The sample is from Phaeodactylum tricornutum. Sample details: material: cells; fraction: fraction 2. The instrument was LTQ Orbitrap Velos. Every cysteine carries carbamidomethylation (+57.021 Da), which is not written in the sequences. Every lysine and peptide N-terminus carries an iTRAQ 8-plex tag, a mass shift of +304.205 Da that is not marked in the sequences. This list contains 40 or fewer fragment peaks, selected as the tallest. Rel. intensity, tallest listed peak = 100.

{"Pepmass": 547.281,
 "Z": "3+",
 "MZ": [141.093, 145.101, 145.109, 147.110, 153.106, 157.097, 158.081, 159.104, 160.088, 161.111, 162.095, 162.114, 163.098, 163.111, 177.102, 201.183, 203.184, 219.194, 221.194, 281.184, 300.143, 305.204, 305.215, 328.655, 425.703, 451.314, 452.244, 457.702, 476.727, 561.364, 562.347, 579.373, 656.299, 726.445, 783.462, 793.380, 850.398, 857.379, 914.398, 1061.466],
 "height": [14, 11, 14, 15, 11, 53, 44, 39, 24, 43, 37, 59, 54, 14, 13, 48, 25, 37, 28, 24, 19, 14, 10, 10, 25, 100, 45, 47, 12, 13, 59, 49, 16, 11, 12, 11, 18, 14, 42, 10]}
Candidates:
1. M[Oxidation]M[Oxidation]GSNGFQK | 99%
Modified residues: oxidation on M1 and oxidation on M2
Molecular formula: C55[13C]14H114N18[15N]2O21S2
Calculated mass: 1638.8319 Da
Share of listed intensity explained: 36%
Ion assignments:
  451.314 y1+
  579.373 y2+
  726.445 y3+
  783.462 y4+
  452.244 b1+
  656.299 b3+
  857.379 b5+
  914.398 b6+
  1061.466 b7+
  561.364 y2-H2O+
  562.347 y2-NH3+
  793.380 b5-CH4SO+
  850.398 b6-CH4SO+
  305.215 intact tag